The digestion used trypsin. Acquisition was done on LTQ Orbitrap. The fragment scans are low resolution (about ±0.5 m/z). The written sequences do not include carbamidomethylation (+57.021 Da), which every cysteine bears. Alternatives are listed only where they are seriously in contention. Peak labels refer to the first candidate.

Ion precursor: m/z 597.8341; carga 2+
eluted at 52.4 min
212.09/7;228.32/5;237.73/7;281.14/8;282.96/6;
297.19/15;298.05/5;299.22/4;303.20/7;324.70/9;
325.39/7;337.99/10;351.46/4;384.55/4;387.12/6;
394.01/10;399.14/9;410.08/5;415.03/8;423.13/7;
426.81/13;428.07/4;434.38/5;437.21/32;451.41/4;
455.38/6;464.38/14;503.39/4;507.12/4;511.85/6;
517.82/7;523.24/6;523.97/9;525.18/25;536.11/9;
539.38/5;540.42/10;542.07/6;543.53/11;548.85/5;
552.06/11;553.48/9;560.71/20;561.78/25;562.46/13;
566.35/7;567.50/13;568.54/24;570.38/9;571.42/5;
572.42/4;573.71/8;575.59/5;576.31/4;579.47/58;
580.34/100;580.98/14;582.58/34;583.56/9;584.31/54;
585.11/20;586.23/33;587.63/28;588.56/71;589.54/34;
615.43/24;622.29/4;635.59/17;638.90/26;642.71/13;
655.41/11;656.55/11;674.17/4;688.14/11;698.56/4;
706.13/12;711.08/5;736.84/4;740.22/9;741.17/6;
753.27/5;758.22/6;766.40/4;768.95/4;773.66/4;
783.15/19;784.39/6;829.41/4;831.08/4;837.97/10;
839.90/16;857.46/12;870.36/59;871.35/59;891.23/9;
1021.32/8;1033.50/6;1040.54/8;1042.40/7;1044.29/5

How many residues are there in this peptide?
Peptide length = 12 residues.

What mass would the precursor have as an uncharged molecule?
1193.654 Da = 2 × (m/z − 1.00728).

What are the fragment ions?
588.56 (prec-H2O^2), 870.36 (y8), 584.31 (y5), 437.21 (y4), 585.11 (y5 13C), 297.19 (a4), 857.46 (b9), 655.41 (y6), 337.99 (y3), 394.01 (b5-H2O), 740.22 (b8-H2O), 1040.54 (y10), 281.14 (y2), 566.35 (y5-H2O), 1042.40 (b11), 212.09 (b3), 523.24 (b6-NH3), 758.22 (b8), 766.40 (y7-NH3)

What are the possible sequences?
#1 GPGLSQAFVGQK(+6), confident

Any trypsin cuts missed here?
No.

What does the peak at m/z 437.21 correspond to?
m/z 437.21 is y4: the last 4 residues (VGQK), charge 1+.

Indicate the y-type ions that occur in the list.
y2, y3, y4, y5, y6, y8 and y10.